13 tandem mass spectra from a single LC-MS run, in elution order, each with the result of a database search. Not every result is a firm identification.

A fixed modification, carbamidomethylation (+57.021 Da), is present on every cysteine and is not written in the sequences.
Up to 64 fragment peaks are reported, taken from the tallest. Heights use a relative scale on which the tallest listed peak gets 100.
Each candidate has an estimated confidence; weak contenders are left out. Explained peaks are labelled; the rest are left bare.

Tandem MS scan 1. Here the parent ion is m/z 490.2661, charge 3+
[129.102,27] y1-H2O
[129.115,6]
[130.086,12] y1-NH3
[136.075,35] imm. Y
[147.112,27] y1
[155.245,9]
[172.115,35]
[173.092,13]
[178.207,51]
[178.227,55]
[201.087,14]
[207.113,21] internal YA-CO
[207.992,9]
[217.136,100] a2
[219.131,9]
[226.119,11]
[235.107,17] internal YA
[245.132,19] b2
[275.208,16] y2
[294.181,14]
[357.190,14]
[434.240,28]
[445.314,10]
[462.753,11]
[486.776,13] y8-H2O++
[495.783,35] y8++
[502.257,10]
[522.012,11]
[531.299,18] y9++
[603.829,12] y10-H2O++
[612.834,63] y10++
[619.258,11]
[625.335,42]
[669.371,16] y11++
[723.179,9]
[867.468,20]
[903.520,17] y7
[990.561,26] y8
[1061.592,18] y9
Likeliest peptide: MIYASSK[+114.0429]DAIKK
Confidence: 95%
Elemental formula: C64H109N17O20S
Cleavages seen: 7 of 11
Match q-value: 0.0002

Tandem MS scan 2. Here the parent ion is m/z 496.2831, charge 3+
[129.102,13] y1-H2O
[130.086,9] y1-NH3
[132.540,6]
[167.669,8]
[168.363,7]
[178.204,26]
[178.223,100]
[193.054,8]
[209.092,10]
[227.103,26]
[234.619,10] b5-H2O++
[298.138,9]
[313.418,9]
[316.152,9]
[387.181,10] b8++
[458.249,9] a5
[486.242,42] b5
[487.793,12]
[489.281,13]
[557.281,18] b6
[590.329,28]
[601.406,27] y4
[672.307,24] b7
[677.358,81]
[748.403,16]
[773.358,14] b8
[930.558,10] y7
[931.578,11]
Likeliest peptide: RGGTNADTIK[+114.0429]LVK
Confidence: 90%
Elemental formula: C62H111N21O21
Cleavages seen: 5 of 12
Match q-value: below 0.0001
Protein: E3 ubiquitin-protein ligase RNF213 (RNF213, Q63HN8)
Location: 2438-2450

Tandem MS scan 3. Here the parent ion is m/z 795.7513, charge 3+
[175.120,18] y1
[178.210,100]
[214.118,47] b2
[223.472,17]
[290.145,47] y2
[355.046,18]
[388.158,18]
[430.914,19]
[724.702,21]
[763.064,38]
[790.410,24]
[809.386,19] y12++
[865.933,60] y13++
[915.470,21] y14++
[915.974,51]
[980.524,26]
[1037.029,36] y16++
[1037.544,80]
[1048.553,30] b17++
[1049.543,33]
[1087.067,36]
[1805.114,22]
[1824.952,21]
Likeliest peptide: VNVDKVLERDQK[+114.0429]LSELDDR
Confidence: 90%
Elemental formula: C99H169N31O37
Cleavages seen: 7 of 18
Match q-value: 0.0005

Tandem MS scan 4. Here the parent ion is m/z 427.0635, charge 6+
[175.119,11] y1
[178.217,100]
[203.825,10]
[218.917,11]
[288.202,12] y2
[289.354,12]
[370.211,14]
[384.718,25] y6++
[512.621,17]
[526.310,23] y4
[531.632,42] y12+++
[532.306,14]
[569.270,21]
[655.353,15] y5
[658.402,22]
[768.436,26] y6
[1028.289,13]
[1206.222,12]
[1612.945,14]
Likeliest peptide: LKEENFFGPKEEVK[+114.0429]LETHIR
Confidence: 30%
Runners-up: LK[+114.0429]EENFFGPKEEVKLETHIR, 30%; LKEENFFGPK[+114.0429]EEVKLETHIR, 25%
Positional isomers that this scan does not fully resolve.
Protein: Insulin-like growth factor 2 mRNA-binding protein 1 (IGF2BP1, Q9NZI8)
Location: 474-493

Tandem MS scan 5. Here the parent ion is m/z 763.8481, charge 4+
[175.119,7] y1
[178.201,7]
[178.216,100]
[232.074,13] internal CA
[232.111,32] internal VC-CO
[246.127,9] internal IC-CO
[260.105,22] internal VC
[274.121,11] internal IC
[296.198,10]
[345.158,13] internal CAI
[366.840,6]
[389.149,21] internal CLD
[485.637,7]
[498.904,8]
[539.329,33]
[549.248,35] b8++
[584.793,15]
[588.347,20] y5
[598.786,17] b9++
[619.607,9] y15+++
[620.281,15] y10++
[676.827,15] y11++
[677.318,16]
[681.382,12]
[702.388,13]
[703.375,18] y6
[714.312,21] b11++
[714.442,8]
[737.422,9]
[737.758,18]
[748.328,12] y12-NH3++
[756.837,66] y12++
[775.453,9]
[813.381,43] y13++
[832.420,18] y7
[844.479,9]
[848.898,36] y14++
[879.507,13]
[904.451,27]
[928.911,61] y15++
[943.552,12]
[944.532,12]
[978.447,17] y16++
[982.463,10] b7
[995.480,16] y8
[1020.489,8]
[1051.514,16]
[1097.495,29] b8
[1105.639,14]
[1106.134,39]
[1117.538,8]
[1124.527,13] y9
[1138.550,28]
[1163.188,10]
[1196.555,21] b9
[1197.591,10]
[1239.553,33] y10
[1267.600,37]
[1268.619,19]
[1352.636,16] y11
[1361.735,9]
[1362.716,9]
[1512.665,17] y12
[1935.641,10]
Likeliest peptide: FK[+114.0429]KGDEYDVCAICLDEYEDGDKLR
Confidence: 55%
Runners-up: FKK[+114.0429]GDEYDVCAICLDEYEDGDKLR, 45%
Positional isomers that this scan does not fully resolve.
Protein: E3 ubiquitin-protein ligase RNF13 (RNF13, O43567)
Location: 231-254

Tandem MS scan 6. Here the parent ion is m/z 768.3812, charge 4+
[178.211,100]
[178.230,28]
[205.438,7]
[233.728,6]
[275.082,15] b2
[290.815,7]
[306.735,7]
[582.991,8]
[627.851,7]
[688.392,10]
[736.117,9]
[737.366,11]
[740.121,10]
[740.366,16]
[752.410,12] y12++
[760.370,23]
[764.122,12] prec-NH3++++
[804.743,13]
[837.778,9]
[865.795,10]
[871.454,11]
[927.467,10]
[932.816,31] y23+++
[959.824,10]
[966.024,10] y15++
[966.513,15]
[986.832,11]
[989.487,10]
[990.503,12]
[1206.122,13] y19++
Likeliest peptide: NCGQTVHDEVANK[+114.0429]QTMEELKDLLKR
Confidence: 40%
Runners-up: NCGQTVHDEVANKQTMEELKDLLK[+114.0429]R, 10%; NCGQTVHDEVANKQTMEELK[+114.0429]DLLKR, 10%
Positional isomers that this scan does not fully resolve.

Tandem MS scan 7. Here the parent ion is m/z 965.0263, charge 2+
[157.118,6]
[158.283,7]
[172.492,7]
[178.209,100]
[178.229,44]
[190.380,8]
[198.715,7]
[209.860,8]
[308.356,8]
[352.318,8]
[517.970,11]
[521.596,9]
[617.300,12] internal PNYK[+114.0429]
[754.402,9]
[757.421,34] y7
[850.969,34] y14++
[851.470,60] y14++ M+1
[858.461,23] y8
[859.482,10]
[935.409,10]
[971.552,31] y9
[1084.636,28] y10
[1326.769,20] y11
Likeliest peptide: EVPNYK[+114.0429]LITPAVVSER
Confidence: 90%
Elemental formula: C86H141N23O27
Cleavages seen: 6 of 15
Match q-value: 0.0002
Protein: Small ribosomal subunit protein eS25 (RPS25, P62851)
Location: 61-76

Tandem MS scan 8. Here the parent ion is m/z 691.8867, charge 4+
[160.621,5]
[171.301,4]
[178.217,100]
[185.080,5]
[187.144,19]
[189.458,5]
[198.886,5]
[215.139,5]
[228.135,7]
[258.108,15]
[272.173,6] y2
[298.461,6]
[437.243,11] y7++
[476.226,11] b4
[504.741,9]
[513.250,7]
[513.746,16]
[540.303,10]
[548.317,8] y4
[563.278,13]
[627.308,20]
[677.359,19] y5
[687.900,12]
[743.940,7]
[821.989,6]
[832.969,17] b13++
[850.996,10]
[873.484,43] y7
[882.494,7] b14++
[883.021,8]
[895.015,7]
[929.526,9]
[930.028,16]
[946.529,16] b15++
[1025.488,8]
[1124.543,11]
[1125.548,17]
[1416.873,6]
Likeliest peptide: [-17.0265]-QHVQILK[+114.0429]QRPLPEVQPVEIYPR
Confidence: 90%
Elemental formula: C126H202N36O34
Cleavages seen: 7 of 21
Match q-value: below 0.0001

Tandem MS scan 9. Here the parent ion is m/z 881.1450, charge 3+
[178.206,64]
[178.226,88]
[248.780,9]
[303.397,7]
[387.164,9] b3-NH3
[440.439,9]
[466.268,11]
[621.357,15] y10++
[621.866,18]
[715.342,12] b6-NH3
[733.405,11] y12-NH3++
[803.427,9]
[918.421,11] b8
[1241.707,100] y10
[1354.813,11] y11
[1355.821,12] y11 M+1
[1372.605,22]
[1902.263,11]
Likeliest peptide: QFQSQLADLQQLPDILK[+114.0429]ITEAK
Confidence: 35%
Runners-up: QFQSQLADLQQLPDILKITEAK[+114.0429], 20%
Positional isomers that this scan does not fully resolve.

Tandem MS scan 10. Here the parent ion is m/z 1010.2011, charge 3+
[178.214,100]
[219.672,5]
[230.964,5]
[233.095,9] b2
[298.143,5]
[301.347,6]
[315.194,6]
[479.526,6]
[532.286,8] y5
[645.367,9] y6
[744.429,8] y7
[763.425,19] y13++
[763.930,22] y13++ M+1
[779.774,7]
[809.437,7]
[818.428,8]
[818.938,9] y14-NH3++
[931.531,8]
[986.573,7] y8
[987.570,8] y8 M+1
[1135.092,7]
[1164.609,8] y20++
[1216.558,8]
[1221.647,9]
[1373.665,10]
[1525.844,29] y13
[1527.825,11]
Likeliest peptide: TMLELLNQLDGFQPNTQVK[+114.0429]VIAATNR
Confidence: 90%
Elemental formula: C131H218N38O42S
Cleavages seen: 7 of 25
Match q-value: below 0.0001
Protein: 26S proteasome regulatory subunit 6A (PSMC3, P17980)
Location: 309-334

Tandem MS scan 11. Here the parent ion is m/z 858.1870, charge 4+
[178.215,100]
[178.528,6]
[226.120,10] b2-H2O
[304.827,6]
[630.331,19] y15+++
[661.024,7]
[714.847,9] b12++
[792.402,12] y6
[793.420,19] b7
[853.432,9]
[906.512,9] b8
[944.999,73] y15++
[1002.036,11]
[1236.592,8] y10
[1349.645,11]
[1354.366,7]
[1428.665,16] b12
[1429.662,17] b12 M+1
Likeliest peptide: DKPNPQLIYDDEIPSLK[+114.0429]IEDTVFHVFDK
Confidence: 60%

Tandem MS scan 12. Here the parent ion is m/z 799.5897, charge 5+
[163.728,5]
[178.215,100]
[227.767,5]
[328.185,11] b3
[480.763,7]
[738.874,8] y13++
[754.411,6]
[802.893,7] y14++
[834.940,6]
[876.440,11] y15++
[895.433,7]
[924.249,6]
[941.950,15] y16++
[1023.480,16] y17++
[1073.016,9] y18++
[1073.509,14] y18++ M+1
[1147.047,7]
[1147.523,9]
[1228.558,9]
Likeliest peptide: VDIVAINDPFIDLNYM[+15.9949]VYMFQYDSTHGKFHGTVK
Confidence: 60%

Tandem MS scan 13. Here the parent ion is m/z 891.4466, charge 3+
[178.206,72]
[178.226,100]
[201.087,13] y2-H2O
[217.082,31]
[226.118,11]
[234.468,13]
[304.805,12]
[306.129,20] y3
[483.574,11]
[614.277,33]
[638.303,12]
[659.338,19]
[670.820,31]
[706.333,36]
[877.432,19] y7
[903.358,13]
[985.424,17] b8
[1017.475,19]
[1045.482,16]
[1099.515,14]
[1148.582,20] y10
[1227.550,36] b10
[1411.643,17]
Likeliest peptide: LNQQEQEDLELAIALSK[+114.0429]SEISEA
Confidence: 90%
Elemental formula: C112H186N30O45
Cleavages seen: 5 of 22
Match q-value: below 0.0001
Protein: Epidermal growth factor receptor substrate 15 (EPS15, P42566)
Location: 874-896

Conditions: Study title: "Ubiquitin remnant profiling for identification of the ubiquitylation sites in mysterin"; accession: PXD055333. Sample species: Homo sapiens. Experimental condition: strain: HEK293T; material: cells; genotype: mysterin wild type overexpression; extract: K-ε-GG ubiquitin remnant peptide enrichment. Protease used: trypsin. Data were collected with HCD fragmentation on Orbitrap Fusion Lumos.